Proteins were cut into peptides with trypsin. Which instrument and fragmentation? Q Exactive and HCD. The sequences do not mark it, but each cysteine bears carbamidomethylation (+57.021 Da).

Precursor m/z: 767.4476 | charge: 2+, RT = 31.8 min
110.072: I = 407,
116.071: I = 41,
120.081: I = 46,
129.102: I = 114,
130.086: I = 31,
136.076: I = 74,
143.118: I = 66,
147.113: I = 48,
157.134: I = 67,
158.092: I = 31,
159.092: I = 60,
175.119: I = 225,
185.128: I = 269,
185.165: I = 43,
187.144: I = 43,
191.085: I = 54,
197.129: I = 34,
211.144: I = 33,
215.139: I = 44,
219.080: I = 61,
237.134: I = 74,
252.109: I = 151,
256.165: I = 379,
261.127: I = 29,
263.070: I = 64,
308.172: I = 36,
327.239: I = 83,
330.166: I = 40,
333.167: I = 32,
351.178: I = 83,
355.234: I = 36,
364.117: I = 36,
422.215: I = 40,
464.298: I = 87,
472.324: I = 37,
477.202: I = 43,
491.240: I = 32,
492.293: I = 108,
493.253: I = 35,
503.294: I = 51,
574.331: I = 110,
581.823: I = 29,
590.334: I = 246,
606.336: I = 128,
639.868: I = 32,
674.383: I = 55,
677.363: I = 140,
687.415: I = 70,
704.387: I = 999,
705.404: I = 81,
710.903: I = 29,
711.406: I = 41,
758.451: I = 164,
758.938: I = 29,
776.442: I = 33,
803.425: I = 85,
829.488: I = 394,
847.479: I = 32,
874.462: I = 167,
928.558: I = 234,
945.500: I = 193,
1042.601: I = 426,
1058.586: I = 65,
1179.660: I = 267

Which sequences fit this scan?
IAAVHNVAAIASGIAR (confident)

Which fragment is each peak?
110.07 = H immonium, 157.13 = a2+, 158.09 = y1-NH3+, 175.12 = y1+, 185.13 = b2+, 237.13 = internal VH, 252.11 = internal HN, 256.17 = b3+, 308.17 = internal AVH, 327.24 = a4+, 351.18 = internal VHN, 355.23 = b4+, 422.22 = internal AVHN, 464.30 = a5+, 492.29 = b5+, 503.29 = y5+, 574.33 = y6+, 581.82 = y12-NH3++, 590.33 = y12++, 606.34 = b6+, 639.87 = y13++, 687.42 = y7+, 705.40 = b7+, 710.90 = y15++, 711.41 = y15++ 13C, 758.45 = y8+, 758.94 = parent-NH3++, 776.44 = b8+, 829.49 = y9+, 847.48 = b9+, 928.56 = y10+, 1042.60 = y11+, 1179.66 = y12+

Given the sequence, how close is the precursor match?
The m/z calculates to 767.4466, so the error is +1.3 ppm.

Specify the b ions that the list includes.
b2, b3, b4, b5, b6, b7, b8 and b9.

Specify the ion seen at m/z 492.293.
m/z 492.293 is b5+: the first 5 residues (IAAVH), charge 1+.